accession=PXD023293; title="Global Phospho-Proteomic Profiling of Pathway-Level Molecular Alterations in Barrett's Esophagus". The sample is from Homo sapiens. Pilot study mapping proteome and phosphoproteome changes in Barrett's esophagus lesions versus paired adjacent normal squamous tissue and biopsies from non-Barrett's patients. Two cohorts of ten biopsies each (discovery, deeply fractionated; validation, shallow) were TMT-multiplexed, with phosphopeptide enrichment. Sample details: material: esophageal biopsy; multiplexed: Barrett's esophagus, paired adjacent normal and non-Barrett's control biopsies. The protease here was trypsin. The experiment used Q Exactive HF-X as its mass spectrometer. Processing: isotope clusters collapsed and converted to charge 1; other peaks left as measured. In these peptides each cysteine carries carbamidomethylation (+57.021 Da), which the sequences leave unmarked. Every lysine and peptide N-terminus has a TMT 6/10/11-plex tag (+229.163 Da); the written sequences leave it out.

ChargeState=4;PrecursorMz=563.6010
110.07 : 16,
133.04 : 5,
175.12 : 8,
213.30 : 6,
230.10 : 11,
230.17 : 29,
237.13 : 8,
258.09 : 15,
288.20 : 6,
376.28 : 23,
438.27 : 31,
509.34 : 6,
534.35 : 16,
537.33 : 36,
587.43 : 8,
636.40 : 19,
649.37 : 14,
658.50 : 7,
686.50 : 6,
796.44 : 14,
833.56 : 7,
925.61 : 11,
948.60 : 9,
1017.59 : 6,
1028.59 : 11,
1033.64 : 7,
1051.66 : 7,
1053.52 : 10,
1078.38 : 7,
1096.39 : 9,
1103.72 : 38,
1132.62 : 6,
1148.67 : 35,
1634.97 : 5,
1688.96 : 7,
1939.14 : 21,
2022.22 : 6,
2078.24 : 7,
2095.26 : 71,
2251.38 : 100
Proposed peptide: KVFAEN[Deamidated]KEIQK (98%)
Elemental formula: C92[13C]16H179N19[15N]4O27
Error: -0.4 ppm
Cleavages seen: 7 of 10
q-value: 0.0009
Protein match: Anterior gradient protein 2 homolog (AGR2, O95994)
Protein positions: 89-99
Organism: Homo sapiens
Measured neutral mass: 2250.375 Da
Matched peaks: y(1) +K = 376.28 | y(5) = 1103.72 | b(1) +K = 587.43 | b(2) +V = 686.50 | b(3) +F = 833.56 | b(5) +AE = 1033.64 | b(6) +N[Deamidated] = 1148.67 | b(8) +KE = 1634.97 | a(2) = 658.50 | prec = 2251.38 | whole tag = 230.17